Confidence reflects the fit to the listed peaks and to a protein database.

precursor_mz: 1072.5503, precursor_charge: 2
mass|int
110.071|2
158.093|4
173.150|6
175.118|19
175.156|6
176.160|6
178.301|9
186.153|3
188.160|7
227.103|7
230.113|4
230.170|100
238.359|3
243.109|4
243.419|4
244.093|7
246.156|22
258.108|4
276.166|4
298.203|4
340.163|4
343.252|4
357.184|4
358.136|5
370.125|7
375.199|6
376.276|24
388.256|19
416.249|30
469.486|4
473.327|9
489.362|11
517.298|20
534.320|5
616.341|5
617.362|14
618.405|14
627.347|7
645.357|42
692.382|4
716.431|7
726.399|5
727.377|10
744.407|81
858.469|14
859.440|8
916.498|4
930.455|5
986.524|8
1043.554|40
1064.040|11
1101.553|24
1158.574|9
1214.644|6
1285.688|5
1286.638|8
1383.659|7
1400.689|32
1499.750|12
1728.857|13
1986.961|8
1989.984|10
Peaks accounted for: 175.118 is y_1 +R; 246.156 is y_2 +A; 375.199 is y_3 +E; 616.341 is y_5 +LQ; 744.407 is y_6 +Q; 859.440 is y_7 +D; 930.455 is y_8 +A; 1043.554 is y_9 +L; 1158.574 is y_10 +D; 1286.638 is y_11 +Q; 1499.750 is y_13 +VN; 1728.857 is y_15 +TQ; 416.249 is b_1 +(tmt)-W; 517.298 is b_2 +T; 645.357 is b_3 +Q; 858.469 is b_5 +VN; 986.524 is b_6 +Q; 1101.553 is b_7 +D; 1214.644 is b_8 +L; 1285.688 is b_9 +A; 1400.689 is b_10 +D; 158.093 is y_1-NH3; 357.184 is y_3-H2O; 726.399 is y_6-H2O; 727.377 is y_6-NH3; 627.347 is b_3-H2O; 1383.659 is b_10-NH3; 388.256 is a_1; 617.362 is a_3; 1064.040 is precursor-NH3^2+; 230.113 is internal TQ; 243.109 is internal NQ; 244.093 is internal QD; 258.108 is internal QE; 358.136 is internal NQD; 230.170 is whole tag
Putative peptide: (tmt)-WTQVNQDLADQLQEAR [99%]
Monoisotopic mass: 2143.0861 Da; Error: -0.0 ppm; Backbone bonds with an ion: 13 of 15; Source protein: Nesprin-2 (Syne2, Q6ZWQ0); Protein's organism: Mus musculus; Precursor neutral mass: 2143.086 Da

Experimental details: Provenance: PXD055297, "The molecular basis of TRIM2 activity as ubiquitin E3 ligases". The study covers Homo sapiens and Mus musculus. Recorded for this sample: method: TMT isobaric labelling, high pH reversed-phase fractionation, nanoLC-MS/MS DDA; fraction: fraction 10. The proteins had been digested by trypsin. Note that fragmentation was by HCD.